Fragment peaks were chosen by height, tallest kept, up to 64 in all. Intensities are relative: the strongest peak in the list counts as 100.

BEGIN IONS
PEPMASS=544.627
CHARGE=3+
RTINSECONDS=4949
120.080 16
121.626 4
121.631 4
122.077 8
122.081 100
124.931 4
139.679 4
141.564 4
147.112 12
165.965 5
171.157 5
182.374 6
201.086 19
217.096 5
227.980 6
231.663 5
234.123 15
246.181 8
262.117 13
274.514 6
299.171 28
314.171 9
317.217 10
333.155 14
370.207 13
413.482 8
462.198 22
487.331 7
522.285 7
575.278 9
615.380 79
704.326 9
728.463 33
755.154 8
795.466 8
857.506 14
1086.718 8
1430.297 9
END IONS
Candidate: NFAEIEAEIANLAVK (99%)
Chemical formula: C73H118N18O24 | Matched intensity: 59% | From protein: Dihydrolipoyllysine-residue succinyltransferase component of 2-oxoglutarate dehydrogenase complex (odhB, Q99U75) | Protein positions: 307-321 | Stretches of unproven order: N1-F2, A10-L12
Peak identities: 120.080 imm. F; 147.112 y1; 201.086 int AE; 234.123 a2; 246.181 y2; 262.117 b2; 299.171 int IAN; 314.171 int AEI; 317.217 y3; 333.155 b3; 370.207 int ANLA; 462.198 b4; 575.278 b5; 615.380 y6; 704.326 b6; 728.463 y7; 857.506 y8

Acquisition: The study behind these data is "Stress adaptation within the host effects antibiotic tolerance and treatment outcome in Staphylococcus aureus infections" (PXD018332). The sample was sourced from Staphylococcus aureus. Conditions of this sample: extract: insoluble protein fraction, trypsin digest. The proteins were cleaved with trypsin. Note that the instrument was Q Exactive.